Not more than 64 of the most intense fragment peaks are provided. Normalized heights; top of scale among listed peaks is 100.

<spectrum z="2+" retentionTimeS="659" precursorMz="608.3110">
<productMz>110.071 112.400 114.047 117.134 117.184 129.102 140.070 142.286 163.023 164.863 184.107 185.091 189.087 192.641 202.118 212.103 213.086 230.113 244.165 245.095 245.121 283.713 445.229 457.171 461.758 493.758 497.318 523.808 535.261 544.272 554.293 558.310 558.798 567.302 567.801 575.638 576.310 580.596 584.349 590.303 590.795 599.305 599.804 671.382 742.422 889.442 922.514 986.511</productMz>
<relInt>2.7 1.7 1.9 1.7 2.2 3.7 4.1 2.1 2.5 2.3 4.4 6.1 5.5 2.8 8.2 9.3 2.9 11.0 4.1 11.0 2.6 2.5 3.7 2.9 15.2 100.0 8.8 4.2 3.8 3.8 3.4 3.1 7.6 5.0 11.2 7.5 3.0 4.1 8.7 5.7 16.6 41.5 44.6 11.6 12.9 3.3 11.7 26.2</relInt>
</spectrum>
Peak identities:
- y1-H2O, 129.102
- internal-SP, 185.091
- a2, 202.118
- b2-H2O, 212.103
- b2-NH3, 213.086
- b2, 230.113
- y2, 244.165
- internal-PM[Oxidation], 245.095
- y8^2, 445.229
- b4-NH3, 457.171
- y9-CH4SO^2, 461.758
- y9^2, 493.758
- y4, 497.318
- b10^2, 535.261
- y10^2, 544.272
- precursor-CH4SO^2, 576.310
- y5, 584.349
- precursor-H2O^2, 599.305
- precursor-NH3^2, 599.804
- y6, 671.382
- y7, 742.422
- y8, 889.442
- y9-CH4SO, 922.514
- y9, 986.511
Interpretation: QTPM[Oxidation]ASSPRPK 0.99
Modifications: oxidation on M4
Chemical formula: C50H86N16O17S
Calculated monoisotopic mass: 1214.6078 Da
Precursor mass error: -0.3 ppm
Explained intensity: 77%
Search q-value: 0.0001
Protein match: Heterochromatin protein 1-binding protein 3 (HP1BP3, Q5SSJ5)
Residues: 150-160
Measured neutral mass: 1214.607 Da

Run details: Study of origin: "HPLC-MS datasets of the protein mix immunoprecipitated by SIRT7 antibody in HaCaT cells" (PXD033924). Sample: Homo sapiens. Experimental condition: strain: HaCaT; material: keratinocyte cell lysate; medium: DMEM with 10% fetal bovine serum. Protease for the digest: trypsin. Setup: Orbitrap Fusion, HCD.